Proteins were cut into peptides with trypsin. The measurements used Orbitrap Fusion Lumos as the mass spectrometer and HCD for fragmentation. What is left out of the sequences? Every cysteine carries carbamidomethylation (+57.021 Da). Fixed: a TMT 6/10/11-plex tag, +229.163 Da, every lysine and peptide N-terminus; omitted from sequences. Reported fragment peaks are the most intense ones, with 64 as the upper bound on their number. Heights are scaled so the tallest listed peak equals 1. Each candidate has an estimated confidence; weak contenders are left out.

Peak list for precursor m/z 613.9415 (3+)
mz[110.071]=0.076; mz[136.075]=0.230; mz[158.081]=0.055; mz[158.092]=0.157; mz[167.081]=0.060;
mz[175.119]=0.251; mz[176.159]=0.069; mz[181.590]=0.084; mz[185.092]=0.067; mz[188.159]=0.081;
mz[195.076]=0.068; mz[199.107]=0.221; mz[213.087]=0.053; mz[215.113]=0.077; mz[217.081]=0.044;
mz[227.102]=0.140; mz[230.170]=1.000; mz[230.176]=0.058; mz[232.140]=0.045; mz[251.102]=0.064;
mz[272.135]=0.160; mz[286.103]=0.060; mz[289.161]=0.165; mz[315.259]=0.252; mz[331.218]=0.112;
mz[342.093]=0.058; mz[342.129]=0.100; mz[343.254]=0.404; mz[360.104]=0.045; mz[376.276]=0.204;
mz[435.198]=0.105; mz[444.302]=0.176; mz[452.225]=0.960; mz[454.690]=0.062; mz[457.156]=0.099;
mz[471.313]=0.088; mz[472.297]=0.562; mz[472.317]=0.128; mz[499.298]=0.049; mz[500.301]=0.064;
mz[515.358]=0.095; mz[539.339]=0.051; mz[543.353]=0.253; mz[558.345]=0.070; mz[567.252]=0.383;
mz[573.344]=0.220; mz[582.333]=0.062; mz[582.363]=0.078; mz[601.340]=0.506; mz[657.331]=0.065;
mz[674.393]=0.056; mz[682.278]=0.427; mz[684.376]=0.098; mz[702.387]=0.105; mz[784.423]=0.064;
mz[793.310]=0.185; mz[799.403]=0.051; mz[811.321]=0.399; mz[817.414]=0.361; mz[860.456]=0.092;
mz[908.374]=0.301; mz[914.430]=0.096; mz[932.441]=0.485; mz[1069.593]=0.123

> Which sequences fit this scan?
1. LEETDDPEDDYGGR - confident

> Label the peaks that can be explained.
- whole tag, 230.170
- y4, 452.225
- b2, 472.297
- b3, 601.340
- b6, 932.441
- y6, 682.278
- b1, 343.254
- y7, 811.321
- y5, 567.252
- b5, 817.414
- y8, 908.374
- a1, 315.259
- y1, 175.119
- imm Y, 136.075
- internal PE-28, 199.107
- a3, 573.344
- y7-18, 793.310
- a2, 444.302
- y3, 289.161
- y3-17, 272.135
- y1-17, 158.092
- internal PE, 227.102
- b4, 702.387
- y4-17, 435.198
- internal DPE, 342.129
- internal DDPE, 457.156
- b4-18, 684.376
- b6-18, 914.430
- y2-17, 215.113
- internal DP-28, 185.092
- y8^2, 454.690
- internal EDD-18, 342.093
- a4, 674.393
- internal DP, 213.087
- b5-18, 799.403
- y2, 232.140
- internal EDD, 360.104
- internal TD, 217.081

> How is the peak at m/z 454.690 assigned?
That peak, m/z 454.690, is y8^2: the last 8 residues (PEDDYGGR), charge 2+.

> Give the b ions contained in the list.
b1, b2, b3, b4, b5 and b6.

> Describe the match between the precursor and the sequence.
Using the theoretical m/z of 613.9409, one obtains an error of +0.9 ppm.